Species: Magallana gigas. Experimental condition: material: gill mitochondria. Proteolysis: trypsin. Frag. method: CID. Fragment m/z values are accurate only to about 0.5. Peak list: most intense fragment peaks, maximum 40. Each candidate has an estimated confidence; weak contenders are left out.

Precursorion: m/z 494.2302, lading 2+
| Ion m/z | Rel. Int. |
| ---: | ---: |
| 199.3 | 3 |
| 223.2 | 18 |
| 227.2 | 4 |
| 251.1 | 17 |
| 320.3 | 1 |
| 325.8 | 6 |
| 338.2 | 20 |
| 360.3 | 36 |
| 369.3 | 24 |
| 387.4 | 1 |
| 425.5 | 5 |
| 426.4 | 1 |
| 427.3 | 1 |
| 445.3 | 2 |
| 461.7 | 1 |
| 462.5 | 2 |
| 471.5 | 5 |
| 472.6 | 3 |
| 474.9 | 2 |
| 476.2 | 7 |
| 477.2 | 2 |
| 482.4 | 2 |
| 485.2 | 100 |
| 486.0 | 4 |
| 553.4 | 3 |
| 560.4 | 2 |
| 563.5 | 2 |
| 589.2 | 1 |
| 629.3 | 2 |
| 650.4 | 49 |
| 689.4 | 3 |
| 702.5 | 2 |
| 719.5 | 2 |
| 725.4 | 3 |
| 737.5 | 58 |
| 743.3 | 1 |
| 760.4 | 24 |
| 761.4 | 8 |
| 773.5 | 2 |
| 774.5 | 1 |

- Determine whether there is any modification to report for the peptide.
  No modifications to list.

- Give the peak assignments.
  [(223.2, "a(2)"), (251.1, "b(2)"), (325.8, "y(6)^2"), (338.2, "b(3) or y(2)"), (360.3, "y(7)-H2O^2"), (369.3, "y(7)^2"), (425.5, "y(3)"), (426.4, "y(3) M+1"), (485.2, "precursor-H2O^2"), (553.4, "y(5)"), (650.4, "y(6)"), (737.5, "y(7)")]

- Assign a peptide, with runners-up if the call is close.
    SYSPGASYR | 0.98

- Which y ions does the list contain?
  y3, y5, y6 and y7.

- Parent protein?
  Fibropellin-1 (A0A8W8JHD7), residues 4021 to 4029 (other genes whose proteins hold it: 2).

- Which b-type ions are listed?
  b2.